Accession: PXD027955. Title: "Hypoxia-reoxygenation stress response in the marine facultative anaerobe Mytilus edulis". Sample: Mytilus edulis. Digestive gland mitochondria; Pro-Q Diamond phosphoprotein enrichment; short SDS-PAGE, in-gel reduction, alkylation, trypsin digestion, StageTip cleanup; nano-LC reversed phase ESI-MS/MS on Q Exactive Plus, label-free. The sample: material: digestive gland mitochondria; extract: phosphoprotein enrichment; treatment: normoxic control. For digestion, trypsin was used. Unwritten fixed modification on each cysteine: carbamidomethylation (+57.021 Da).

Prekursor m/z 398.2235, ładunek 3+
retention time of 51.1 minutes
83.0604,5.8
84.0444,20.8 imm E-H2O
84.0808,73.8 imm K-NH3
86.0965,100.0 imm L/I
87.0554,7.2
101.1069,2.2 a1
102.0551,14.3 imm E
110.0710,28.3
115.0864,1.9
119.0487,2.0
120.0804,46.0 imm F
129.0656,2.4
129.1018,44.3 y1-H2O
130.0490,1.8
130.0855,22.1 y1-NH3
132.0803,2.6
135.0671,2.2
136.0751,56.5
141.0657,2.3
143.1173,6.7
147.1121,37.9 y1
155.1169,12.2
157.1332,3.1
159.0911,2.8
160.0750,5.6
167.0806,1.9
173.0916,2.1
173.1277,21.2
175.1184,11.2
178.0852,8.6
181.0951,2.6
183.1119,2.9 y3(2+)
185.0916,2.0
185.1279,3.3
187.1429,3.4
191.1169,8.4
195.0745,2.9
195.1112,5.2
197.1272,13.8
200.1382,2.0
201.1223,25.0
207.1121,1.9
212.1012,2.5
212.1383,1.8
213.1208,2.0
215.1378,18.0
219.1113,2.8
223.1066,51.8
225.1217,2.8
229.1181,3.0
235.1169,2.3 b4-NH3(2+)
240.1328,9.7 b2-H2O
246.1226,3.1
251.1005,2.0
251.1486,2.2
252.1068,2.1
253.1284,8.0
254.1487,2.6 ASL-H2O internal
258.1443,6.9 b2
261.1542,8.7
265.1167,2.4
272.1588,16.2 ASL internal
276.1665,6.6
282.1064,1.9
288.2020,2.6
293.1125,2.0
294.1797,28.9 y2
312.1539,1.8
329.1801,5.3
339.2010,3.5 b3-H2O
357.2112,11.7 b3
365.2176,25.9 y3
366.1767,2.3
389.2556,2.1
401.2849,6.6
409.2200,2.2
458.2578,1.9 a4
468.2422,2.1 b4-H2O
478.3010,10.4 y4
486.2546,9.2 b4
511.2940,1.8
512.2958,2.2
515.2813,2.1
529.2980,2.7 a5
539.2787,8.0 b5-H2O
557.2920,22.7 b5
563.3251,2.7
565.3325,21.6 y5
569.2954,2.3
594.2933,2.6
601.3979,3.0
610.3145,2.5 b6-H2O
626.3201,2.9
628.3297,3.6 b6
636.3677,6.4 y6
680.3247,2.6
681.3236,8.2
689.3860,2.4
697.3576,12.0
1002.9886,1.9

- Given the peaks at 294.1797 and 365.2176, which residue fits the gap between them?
  The match is alanine (A): gap 71.0379, residue mass 71.0371.

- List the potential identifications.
  KEVEAASLAFK
Confidence: secure, 98%
Close rivals: nothing close